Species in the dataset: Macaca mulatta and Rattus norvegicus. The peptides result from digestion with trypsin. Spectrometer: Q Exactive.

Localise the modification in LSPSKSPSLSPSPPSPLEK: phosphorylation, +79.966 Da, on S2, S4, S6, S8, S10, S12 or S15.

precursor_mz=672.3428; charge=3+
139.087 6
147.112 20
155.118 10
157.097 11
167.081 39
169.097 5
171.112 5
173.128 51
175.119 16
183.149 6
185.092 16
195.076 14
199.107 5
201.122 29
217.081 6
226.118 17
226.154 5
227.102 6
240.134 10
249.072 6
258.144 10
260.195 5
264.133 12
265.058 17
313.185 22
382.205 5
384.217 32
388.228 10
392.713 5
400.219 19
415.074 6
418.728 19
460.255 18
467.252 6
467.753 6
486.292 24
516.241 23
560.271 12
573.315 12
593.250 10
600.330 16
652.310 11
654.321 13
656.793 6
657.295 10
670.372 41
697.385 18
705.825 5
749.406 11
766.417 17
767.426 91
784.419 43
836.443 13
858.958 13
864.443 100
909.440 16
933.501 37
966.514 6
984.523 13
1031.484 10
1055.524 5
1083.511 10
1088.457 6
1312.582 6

The residue carrying it is S12: LSPSKSPSLSPS[+79.9663]PPSPLEK. S12 accounts for y9++ at 516.241, b10 at 984.523 and y9 at 1031.484, which S10 cannot do. Compatible with y7++ at 384.217, y6 at 670.372 and y7 at 767.426: S12. Not compatible: S15. Placement on S12 fits y9++ at 516.241, b8 at 784.419 and b10 at 984.523; placement on S8 does not.

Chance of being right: 99%
Peak labels: 147.112 = y1 | 157.097 = int. SP-CO | 167.081 = int. SP-H2O | 173.128 = a2 | 185.092 = int. SP | 201.122 = b2 | 258.144 = y2-H2O | 265.058 = int. PS[+79.9663] | 313.185 = int. PSK | 384.217 = y7++ | 392.713 = b8++ | 400.219 = int. SPSK | 418.728 = y8-H3PO4++ | 467.252 = y9-H3PO4++ | 467.753 = y9-H3PO4++ 13C | 486.292 = y4 | 516.241 = y9++ | 573.315 = y5 | 600.330 = b6 | 670.372 = y6 | 697.385 = b7 | 749.406 = y7-H2O | 766.417 = b8-H2O | 767.426 = y7 | 784.419 = b8 | 836.443 = y8-H3PO4 | 858.958 = y17-H3PO4++ | 933.501 = y9-H3PO4 | 966.514 = b10-H2O | 984.523 = b10 | 1031.484 = y9